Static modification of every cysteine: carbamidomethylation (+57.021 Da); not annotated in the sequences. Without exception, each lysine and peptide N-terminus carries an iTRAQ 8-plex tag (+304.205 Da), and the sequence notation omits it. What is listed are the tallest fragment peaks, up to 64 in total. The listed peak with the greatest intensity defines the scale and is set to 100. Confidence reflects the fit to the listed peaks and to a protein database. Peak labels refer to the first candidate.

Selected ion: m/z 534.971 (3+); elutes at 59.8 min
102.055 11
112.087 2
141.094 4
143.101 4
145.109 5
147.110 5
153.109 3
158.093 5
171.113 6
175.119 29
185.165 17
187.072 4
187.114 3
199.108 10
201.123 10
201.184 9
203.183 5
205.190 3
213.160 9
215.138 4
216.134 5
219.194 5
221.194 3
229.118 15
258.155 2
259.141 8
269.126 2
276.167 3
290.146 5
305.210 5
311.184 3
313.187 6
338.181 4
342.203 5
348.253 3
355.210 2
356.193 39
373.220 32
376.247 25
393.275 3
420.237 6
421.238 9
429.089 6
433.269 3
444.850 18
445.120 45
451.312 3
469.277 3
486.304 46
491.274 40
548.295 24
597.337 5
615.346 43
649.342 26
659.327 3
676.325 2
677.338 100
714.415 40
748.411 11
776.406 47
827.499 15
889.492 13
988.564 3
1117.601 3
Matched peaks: 175.119 y1 +R, 276.167 y2 +T, 373.220 y3 +P, 187.114 y3²⁺, 486.304 y4 +I, 615.346 y5 +E, 714.415 y6 +V, 827.499 y7 +I, 376.247 b1 +A, 491.274 b2 +N[Deamidated], 548.295 b3 +G, 677.338 b4 +E, 776.406 b5 +V, 889.492 b6 +I, 988.564 b7 +V, 1117.601 b8 +E, 158.093 y1-NH3, 258.155 y2-H2O, 259.141 y2-NH3, 355.210 y3-H2O, 356.193 y3-NH3, 469.277 y4-NH3, 597.337 y5-H2O, 659.327 b4-H2O, 348.253 a1, 649.342 a4, 748.411 a5, 171.113 int. PT-CO, 185.165 int. VI-CO, 187.072 int. GE, 199.108 int. PT, 201.123 int. EV-CO, 213.160 int. VI, 229.118 int. EV, 342.203 int. EVI, 102.055 imm. E, 112.087 imm. R-NH3, 305.210 tag ion
Assignment: AN[Deamidated]GEVIVEIPTR
Est. probability: 99%
Modifications: deamidation on N2
Chemical formula: C63[13C]7H119N18[15N]O23
Calculated monoisotopic mass: 1601.8931 Da
Matched intensity: 80%
Backbone bonds with an ion: 11 of 11
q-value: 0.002
Source protein: Neuroendocrine convertase 1 (Pcsk1, P28840)
Location: 481-492
Precursor neutral mass: 1601.891 Da
Order not shown by the fragments: none

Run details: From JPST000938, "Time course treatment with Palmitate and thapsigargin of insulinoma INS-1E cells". Source species: Rattus rattus. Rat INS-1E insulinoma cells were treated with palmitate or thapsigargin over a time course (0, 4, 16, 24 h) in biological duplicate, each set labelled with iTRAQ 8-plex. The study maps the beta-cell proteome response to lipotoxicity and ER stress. Sample details: material: INS-1E insulinoma cells; strain: INS-1E. Digestion: trypsin. The instrument was LTQ Orbitrap Velos, and the fragmentation method was HCD.